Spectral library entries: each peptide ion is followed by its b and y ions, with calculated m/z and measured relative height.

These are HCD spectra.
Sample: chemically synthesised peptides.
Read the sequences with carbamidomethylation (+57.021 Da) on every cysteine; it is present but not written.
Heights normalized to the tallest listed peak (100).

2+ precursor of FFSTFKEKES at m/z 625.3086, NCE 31
106.050 17 (y1)
295.144 67 (b2)
363.187 11 (y3)
382.176 13 (b3)
434.724 9 (y7^2+)
478.240 41 (y8^2+)
483.224 5 (b4)
492.230 12 (y4)
551.774 34 (y9^2+)
572.787 25 (b9^2+)
620.325 21 (y5)
758.387 4 (b6)
767.393 24 (y6)
868.441 28 (y7)
887.430 7 (b7)
955.473 100 (y8)
1102.542 13 (y9)

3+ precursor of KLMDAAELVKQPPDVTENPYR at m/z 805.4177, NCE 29
175.119 25 (y1)
545.762 10 (y9^2+)
549.278 10 (y4)
594.288 100 (y10^2+)
614.342 15 (b11^2+)
759.371 10 (b7)
779.368 10 (y6)
872.455 15 (b8)
878.437 10 (y7)
971.523 20 (b9)
993.464 5 (y8)
1087.033 5 (y19^2+)
1090.516 25 (y9)
1099.618 10 (b10)
1187.569 55 (y10)
1227.677 10 (b11)

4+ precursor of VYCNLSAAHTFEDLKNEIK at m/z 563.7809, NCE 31
147.113 25 (y1)
260.197 42 (y2)
263.139 33 (b2)
316.192 4 (y5^2+)
372.734 52 (y6^2+)
389.239 3 (y3)
423.170 6 (b3)
430.248 4 (y7^2+)
458.574 6 (y11^3+)
482.253 3 (y12^3+)
503.282 25 (y4)
505.932 4 (y13^3+)
534.942 9 (y14^3+)
537.213 1 (b4)
568.303 3 (y9^2+)
572.637 7 (y15^3+)
610.651 6 (y16^3+)
618.827 10 (y10^2+)
631.377 17 (y5)
650.297 3 (b5)
663.995 36 (y17^3+)
687.357 30 (y11^2+)
718.349 15 (y18^3+)
722.875 18 (y12^2+)
744.461 11 (y6)
758.394 28 (y13^2+)
801.910 100 (y14^2+)
858.452 47 (y15^2+)
859.488 31 (y7)
915.473 46 (y16^2+)
988.531 12 (y8)
995.489 12 (y17^2+)
1135.599 14 (y9)
1236.647 15 (y10)
1373.706 3 (y11)

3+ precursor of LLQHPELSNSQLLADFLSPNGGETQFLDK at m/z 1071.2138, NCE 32
147.113 9 (y1)
227.175 11 (b2)
262.140 20 (y2)
355.234 5 (b3)
375.224 14 (y3)
492.293 12 (b4)
516.777 6 (b9^2+)
522.292 21 (y4)
560.293 24 (b10^2+)
603.293 27 (y11^2+)
624.323 60 (b11^2+)
646.810 8 (y12^2+)
650.351 10 (y5)
680.865 59 (b12^2+)
718.388 10 (b6)
737.407 13 (b13^2+)
751.398 21 (y6)
772.925 5 (b14^2+)
830.439 10 (b15^2+)
831.472 14 (b7)
880.441 4 (y7)
918.504 8 (b8)
937.463 9 (y8)
994.484 22 (y9)
1032.547 12 (b9)
1108.527 17 (y10)
1119.579 14 (b10)
1205.580 100 (y11)
1247.638 31 (b11)
1292.612 74 (y12)
1360.722 25 (b12)
1405.696 20 (y13)
1473.806 12 (b13)
1544.843 6 (b14)
1552.764 5 (y14)
1659.870 7 (b15)
1667.791 7 (y15)
1806.938 4 (b16)
1920.023 3 (b17)

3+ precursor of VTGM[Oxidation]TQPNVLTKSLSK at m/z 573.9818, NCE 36
147.113 12 (y1)
201.123 32 (b2)
234.145 24 (y2)
258.145 2 (b3)
332.205 3 (y6^2+)
347.229 7 (y3)
388.747 3 (y7^2+)
405.180 3 (b4)
434.261 26 (y4)
543.830 48 (y10^2+)
562.356 21 (y5)
634.286 7 (b6)
658.383 7 (y12^2+)
663.404 51 (y6)
760.411 4 (y14^2+)
776.488 53 (y7)
810.935 3 (y15^2+)
845.382 6 (b8)
875.556 18 (y8)
989.599 10 (y9)
1086.652 100 (y10)
1315.758 4 (y12)

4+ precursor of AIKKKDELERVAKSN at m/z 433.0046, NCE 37
133.061 64 (y1)
185.128 32 (b2)
220.093 34 (y2)
285.210 8 (b5^2+)
337.701 8 (y6^2+)
342.724 8 (b6^2+)
348.188 34 (y3)
402.222 7 (y7^2+)
404.575 8 (b10^3+)
419.225 20 (y4)
430.233 5 (y11^3+)
437.598 8 (b11^3+)
458.764 25 (y8^2+)
461.277 15 (b12^3+)
472.932 18 (y12^3+)
515.630 81 (y13^3+)
518.293 9 (y5)
523.285 18 (y9^2+)
532.986 4 (b14^3+)
553.325 16 (y14^3+)
580.799 45 (y10^2+)
606.359 5 (b10^2+)
644.846 100 (y11^2+)
655.893 16 (b11^2+)
674.394 17 (y6)
691.412 13 (b12^2+)
708.894 75 (y12^2+)
772.941 6 (y13^2+)
803.437 22 (y7)
916.521 20 (y8)
1045.564 26 (y9)
1160.591 50 (y10)
1288.686 11 (y11)

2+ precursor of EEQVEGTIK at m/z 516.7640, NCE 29
147.113 16 (y1)
259.092 10 (b2)
260.197 12 (y2)
361.245 6 (y3)
387.151 5 (b3)
387.721 5 (y7^2+)
418.266 57 (y4)
547.309 100 (y5)
646.377 71 (y6)
774.436 33 (y7)
903.478 3 (y8)

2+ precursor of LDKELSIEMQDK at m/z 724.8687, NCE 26
147.113 9 (y1)
229.118 4 (b2)
262.140 13 (y2)
357.213 17 (b3)
390.198 9 (y3)
486.256 48 (b4)
521.239 22 (y4)
599.340 39 (b5)
610.813 100 (y10^2+)
650.281 30 (y5)
668.327 39 (y11^2+)
686.372 13 (b6)
763.365 22 (y6)
799.456 9 (b7)
850.398 87 (y7)
928.499 9 (b8)
963.482 74 (y8)
1092.524 61 (y9)
1187.598 9 (b10)
1220.619 9 (y10)
1302.625 9 (b11)

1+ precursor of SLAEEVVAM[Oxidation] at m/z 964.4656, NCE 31
166.053 69 (y1)
201.123 32 (b2)
237.090 88 (y2)
272.160 30 (b3)
336.159 43 (y3)
401.203 73 (b4)
435.227 18 (y4)
530.246 100 (b5)
629.314 83 (b6)

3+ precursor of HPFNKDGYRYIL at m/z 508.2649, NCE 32
132.102 55 (y1)
235.119 40 (b2)
245.186 8 (y2)
370.180 16 (b6^2+)
382.187 8 (b3)
514.282 12 (y8^2+)
558.273 10 (b9^2+)
571.304 19 (y9^2+)
639.804 16 (b10^2+)
644.838 27 (y10^2+)
693.364 100 (y11^2+)
696.346 17 (b11^2+)
727.414 13 (y5)
784.435 91 (y6)
899.462 66 (y7)
1027.557 14 (y8)
1141.600 20 (y9)

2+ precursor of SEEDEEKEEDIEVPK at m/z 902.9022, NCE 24
147.113 3 (y1)
217.082 6 (b2)
244.166 100 (y2)
343.234 12 (y3)
461.151 3 (b4)
472.277 6 (y4)
585.361 11 (y5)
590.194 4 (b5)
610.726 4 (b10^2+)
667.268 3 (b11^2+)
672.830 6 (y11^2+)
700.388 2 (y6)
719.237 4 (b6)
730.344 9 (y12^2+)
731.789 7 (b12^2+)
794.865 12 (y13^2+)
829.430 5 (y7)
847.332 5 (b7)
958.473 10 (y8)
976.374 6 (b8)
1086.568 5 (y9)
1105.417 3 (b9)
1215.610 6 (y10)
1220.444 15 (b10)
1333.528 5 (b11)
1344.653 4 (y11)
1462.570 15 (b12)
1561.639 55 (b13)